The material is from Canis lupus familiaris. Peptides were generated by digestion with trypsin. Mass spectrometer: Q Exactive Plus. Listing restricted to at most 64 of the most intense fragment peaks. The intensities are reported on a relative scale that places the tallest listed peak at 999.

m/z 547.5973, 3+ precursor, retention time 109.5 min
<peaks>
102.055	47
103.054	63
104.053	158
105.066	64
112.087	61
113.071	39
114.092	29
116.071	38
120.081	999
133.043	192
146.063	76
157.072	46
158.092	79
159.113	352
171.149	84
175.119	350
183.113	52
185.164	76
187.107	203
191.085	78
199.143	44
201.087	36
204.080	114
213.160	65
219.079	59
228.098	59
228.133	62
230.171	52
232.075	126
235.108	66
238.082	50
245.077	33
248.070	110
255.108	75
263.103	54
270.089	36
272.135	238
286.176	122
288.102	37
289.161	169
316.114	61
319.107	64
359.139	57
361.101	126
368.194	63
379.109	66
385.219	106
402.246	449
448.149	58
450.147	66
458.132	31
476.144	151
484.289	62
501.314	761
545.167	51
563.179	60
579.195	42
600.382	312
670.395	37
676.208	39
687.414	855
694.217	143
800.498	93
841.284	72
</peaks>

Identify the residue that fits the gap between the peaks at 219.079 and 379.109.
The match is cysteine (C) with carbamidomethylation: gap 160.030, residue mass 160.031.

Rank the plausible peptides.
MSC[Carbamidomethyl]AEDFLSVVLNR [99%]

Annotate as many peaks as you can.
| m/z | ion |
|---|---|
| 175.119 | y1 |
| 289.161 | y2 |
| 402.246 | y3 |
| 501.314 | y4 |
| 600.382 | y5 |
| 687.414 | y6 |
| 800.498 | y7 |
| 219.079 | b2 |
| 379.109 | b3 |
| 450.147 | b4 |
| 579.195 | b5 |
| 694.217 | b6 |
| 841.284 | b7 |
| 158.092 | y1-NH3 |
| 272.135 | y2-NH3 |
| 385.219 | y3-NH3 |
| 484.289 | y4-NH3 |
| 361.101 | b3-H2O |
| 676.208 | b6-H2O |
| 191.085 | a2 |
| 159.113 | int(SV-CO) |
| 171.149 | int(VV-CO) |
| 185.164 | int(VL-CO) |
| 187.107 | int(SV) |
| 199.143 | int(VV) |
| 201.087 | int(AE) |
| 204.080 | int(C[Carbamidomethyl]A-CO) |
| 213.160 | int(VL) |
| 228.133 | int(LN) |
| 232.075 | int(C[Carbamidomethyl]A) |
| 235.108 | int(DF-CO) |
| 245.077 | int(ED) |
| 248.070 | int(SC[Carbamidomethyl]) |
| 263.103 | int(DF) |
| 286.176 | int(SVV) |
| 316.114 | int(AED) |
| 319.107 | int(SC[Carbamidomethyl]A) |
| 448.149 | int(SC[Carbamidomethyl]AE) |
| 476.144 | int(C[Carbamidomethyl]AED) |
| 102.055 | imm E |
| 104.053 | imm M |
| 112.087 | imm R-NH3 |
| 120.081 | imm F |
| 133.043 | imm C(cam) |

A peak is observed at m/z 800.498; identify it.
At m/z 800.498: y7, corresponding to the last 7 residues (LSVVLNR), charge 1+.

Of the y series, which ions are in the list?
y1, y2, y3, y4, y5, y6 and y7.

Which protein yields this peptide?
Albumin (ALB, P49822), residues 470 to 483.